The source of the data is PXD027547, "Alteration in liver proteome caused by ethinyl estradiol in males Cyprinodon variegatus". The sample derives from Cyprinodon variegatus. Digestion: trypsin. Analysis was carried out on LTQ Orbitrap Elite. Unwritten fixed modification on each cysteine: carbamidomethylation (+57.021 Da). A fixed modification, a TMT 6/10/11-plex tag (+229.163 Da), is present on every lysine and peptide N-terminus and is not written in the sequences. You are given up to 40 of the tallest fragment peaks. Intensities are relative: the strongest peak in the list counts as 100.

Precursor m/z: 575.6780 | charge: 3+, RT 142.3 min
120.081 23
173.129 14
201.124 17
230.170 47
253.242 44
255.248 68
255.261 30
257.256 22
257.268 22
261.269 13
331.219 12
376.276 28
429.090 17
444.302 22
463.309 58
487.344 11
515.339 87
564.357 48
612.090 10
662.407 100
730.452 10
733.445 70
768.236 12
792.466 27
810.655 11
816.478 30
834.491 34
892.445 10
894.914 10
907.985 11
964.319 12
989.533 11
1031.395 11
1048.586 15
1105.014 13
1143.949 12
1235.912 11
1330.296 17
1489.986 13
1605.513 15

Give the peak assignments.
{"376.276": "y1 +K", "463.309": "y2 +S", "564.357": "y3 +T", "792.466": "y5 +DL", "331.219": "b1 +T", "444.302": "b2 +L", "515.339": "b3 +A", "662.407": "b4 +F", "733.445": "b5 +A", "834.491": "b6 +T", "1048.586": "b8 +VD", "816.478": "b6-H2O", "487.344": "a3", "173.129": "internal TV-CO", "201.124": "internal TV", "120.081": "immonium F", "230.170": "whole tag"}

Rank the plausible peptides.
TLAFATVDLTSK (confidence 0.99)

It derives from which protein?
Acyl-coenzyme A thioesterase 13 (A0A3Q2FF38), residues 113 to 124.